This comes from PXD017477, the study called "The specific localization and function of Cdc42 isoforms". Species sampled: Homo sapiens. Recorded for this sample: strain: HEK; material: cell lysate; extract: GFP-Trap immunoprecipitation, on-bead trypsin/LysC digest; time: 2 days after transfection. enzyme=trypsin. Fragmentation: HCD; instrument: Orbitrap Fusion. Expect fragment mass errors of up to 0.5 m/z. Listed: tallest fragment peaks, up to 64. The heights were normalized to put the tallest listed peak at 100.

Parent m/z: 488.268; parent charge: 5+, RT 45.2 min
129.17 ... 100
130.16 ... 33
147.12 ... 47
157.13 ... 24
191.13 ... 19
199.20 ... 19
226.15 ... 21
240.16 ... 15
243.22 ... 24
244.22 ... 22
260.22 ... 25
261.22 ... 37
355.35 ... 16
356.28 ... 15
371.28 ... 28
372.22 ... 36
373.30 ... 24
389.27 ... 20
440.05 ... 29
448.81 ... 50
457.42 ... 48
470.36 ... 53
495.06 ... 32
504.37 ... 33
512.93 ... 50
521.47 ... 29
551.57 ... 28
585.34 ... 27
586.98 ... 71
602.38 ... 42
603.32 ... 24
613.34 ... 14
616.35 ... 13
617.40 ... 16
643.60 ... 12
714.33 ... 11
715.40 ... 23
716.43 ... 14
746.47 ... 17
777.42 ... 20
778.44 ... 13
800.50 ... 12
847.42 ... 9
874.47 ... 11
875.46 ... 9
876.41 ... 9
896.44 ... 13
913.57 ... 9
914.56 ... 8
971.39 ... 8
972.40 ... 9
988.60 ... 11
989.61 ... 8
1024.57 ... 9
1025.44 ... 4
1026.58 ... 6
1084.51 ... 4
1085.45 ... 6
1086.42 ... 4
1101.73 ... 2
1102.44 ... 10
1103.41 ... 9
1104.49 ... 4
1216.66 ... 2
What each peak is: 129.17 = y1-H2O+; 147.12 = y1+; 240.16 = b2-H2O+; 243.22 = y2-NH3+; 260.22 = y2+; 371.28 = b3+; 373.30 = y3+; 448.81 = b8++; 495.06 = y8++; 504.37 = y4+; 512.93 = b9++; 551.57 = y9++; 586.98 = y10++; 617.40 = y5+; 643.60 = y11++; 746.47 = y6+; 874.47 = y7+; 896.44 = b8+; 988.60 = y8+; 989.61 = y8+ 13C; 1084.51 = y9-NH3+; 1101.73 = y9+
Peptide: KELHDSEGQQLALNKEIMILK (prob. 0.99)
Modified residues: none
Matched intensity: 45%
Cleavages seen: 14 of 20
Source protein: Serine/threonine-protein kinase MRCK alpha (CDC42BPA, Q5VT25)
Organism: Homo sapiens
Measured neutral mass: 2436.304 Da